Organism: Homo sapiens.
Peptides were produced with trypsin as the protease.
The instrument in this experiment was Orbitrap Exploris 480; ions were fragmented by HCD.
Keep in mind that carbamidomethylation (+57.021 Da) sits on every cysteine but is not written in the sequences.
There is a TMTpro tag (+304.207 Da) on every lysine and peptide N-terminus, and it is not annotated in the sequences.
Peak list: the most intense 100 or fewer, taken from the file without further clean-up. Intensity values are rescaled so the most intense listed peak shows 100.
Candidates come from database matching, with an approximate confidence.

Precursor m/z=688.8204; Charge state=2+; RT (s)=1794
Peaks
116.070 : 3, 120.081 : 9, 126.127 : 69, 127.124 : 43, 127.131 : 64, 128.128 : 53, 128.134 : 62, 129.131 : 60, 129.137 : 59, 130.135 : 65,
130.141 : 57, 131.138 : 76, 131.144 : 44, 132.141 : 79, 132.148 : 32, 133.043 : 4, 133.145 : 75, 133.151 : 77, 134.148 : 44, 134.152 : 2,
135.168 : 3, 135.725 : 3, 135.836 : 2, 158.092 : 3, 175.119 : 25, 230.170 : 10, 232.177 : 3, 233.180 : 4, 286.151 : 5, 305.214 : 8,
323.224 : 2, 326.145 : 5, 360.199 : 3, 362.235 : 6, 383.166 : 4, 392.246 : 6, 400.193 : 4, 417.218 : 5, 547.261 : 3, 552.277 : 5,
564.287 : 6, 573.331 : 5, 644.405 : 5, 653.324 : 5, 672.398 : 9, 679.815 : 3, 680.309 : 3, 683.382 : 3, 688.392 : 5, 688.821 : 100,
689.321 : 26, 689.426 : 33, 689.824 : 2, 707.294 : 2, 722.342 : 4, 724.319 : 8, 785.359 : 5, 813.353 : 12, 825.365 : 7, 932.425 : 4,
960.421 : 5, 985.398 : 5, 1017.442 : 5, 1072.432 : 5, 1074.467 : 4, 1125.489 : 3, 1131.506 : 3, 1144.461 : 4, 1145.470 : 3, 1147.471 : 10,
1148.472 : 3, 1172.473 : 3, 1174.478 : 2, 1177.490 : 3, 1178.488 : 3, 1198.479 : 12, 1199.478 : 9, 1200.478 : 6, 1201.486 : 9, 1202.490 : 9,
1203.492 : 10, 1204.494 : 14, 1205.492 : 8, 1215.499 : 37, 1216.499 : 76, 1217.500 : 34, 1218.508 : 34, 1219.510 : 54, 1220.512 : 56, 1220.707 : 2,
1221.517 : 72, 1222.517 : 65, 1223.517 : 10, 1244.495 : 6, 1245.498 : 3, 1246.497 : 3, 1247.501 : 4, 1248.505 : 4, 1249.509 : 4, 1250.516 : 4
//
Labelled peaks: y1+ +R = 175.119; y3+ +GQ = 360.199; y4+ +G = 417.218; y5+ +F = 564.287; y6+ +C = 724.319; y7+ +T = 825.365; y8+ +C = 985.398; b1+ +S = 392.246; b2+ +C = 552.277; b3+ +T = 653.324; b4+ +C = 813.353; b5+ +F = 960.421; b6+ +G = 1017.442; b7+ +G = 1074.467; y1-NH3+ = 158.092; y2-NH3+ = 286.151; y4-NH3+ = 400.193; y5-NH3+ = 547.261; y6-NH3+ = 707.294; a4+ = 785.359; a5+ = 932.425; prec-H2O++ = 679.815; prec++ = 688.821; immonium F = 120.081; immonium C(cam) = 133.043; whole tag = 305.214; tag reporter = 126.127; tag reporter = 127.124; tag reporter = 127.131; tag reporter = 128.128; tag reporter = 128.134; tag reporter = 129.131; tag reporter = 129.137; tag reporter = 130.135; tag reporter = 130.141; tag reporter = 131.138; tag reporter = 131.144; tag reporter = 132.141; tag reporter = 132.148; tag reporter = 133.145; tag reporter = 133.151; tag reporter = 134.148; tag reporter = 134.152; prec++ isotope = 689.321; prec++ 2nd isotope = 689.824
Candidates:
1. SCTCFGGQR 0.99
Mods: only the fixed ones
Explained intensity: 64%
Backbone bonds with an ion: 8 of 8
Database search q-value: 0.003
Protein: Fibronectin (FN1, P02751)
Taxon: Homo sapiens
Neutral mass: 1375.626 Da
Order taken from the database: none